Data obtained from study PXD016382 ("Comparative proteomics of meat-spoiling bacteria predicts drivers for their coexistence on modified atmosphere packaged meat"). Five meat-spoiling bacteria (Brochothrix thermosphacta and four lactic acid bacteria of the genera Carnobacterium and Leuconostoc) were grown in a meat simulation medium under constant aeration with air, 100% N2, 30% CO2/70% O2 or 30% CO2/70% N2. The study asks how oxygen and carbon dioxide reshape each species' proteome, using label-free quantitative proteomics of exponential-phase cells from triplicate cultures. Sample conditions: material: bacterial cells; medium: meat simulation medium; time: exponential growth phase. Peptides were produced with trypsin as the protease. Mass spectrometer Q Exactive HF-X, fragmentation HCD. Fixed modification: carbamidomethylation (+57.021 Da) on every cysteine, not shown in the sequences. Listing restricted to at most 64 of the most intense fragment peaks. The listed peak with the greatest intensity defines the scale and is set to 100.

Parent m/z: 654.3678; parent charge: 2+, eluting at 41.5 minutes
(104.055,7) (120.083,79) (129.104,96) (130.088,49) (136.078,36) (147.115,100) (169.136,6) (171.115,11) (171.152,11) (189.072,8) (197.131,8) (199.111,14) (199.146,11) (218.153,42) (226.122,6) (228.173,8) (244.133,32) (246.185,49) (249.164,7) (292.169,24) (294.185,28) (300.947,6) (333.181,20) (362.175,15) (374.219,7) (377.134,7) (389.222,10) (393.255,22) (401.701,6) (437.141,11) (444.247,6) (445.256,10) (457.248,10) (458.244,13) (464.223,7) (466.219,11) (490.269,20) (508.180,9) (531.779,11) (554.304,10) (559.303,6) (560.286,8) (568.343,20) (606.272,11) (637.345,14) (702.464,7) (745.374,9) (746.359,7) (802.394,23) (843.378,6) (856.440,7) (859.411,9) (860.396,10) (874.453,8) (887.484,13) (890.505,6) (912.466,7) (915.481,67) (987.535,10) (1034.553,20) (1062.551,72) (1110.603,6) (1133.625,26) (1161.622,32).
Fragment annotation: Imm-F at 120.083, y_1-H2O at 129.104, y_1-NH3 at 130.088, Imm-Y at 136.078, y_1 at 147.115, int. PV-CO at 169.136, int. PV at 197.131, y_2-H2O at 228.173, y_2 at 246.185, y_3 at 393.255, b_7++ at 401.701, b_8++ at 458.244, b_9++ at 531.779, y_9++ at 568.343, b_5 at 606.272, y_6 at 702.464, b_7 at 802.394, a_8 at 887.484, b_8 at 915.481, a_9 at 1034.553, b_9 at 1062.551, a_10 at 1133.625, b_10 at 1161.622
Proposed sequence: GDNYRPVIFVK
Confidence: 99%
PTMs: none
Monoisotopic mass: 1306.7034 Da
Precursor error: +13.5 ppm
Bond coverage: 6 of 10
Source protein: Peptide methionine sulfoxide reductase MsrA (msrA, A0AAW8REW4)
Protein positions: 91-101
Order taken from the database: G1-D2, N3-R5, P6-V7